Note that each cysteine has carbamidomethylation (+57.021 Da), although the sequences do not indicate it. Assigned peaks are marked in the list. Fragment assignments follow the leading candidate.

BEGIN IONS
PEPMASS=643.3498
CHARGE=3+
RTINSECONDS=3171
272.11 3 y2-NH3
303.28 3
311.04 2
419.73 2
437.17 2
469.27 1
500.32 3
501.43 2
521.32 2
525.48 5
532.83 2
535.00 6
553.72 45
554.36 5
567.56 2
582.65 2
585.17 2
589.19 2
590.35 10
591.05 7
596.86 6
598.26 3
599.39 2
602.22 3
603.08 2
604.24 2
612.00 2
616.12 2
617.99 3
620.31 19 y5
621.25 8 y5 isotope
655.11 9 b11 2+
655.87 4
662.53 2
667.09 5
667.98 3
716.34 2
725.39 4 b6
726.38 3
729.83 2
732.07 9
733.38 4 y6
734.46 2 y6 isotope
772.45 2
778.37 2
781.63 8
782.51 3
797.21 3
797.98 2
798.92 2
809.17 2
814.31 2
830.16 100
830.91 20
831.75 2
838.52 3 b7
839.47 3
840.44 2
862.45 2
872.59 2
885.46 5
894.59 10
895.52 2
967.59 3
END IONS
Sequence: [Acetyl]-AQRVEVLQTQLPAYNR (90%)
Formula: C84H138N26O26; Backbone bonds with an ion: 4 of 15; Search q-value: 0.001; Protein's organism: Trypanosoma cruzi; Observed mass: 1927.028 Da; Order not shown by the fragments: A1-V6, Q8-Q10, P12-R16

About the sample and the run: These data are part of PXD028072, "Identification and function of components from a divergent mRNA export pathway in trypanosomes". Sampled organism(s): Trypanosoma cruzi Dm28c. Recorded for this sample: strain: Dm28c; genotype: wild type. The proteins had been digested by trypsin. The peptides were measured on LTQ Orbitrap XL ETD. Fragment m/z values are accurate only to about 0.5.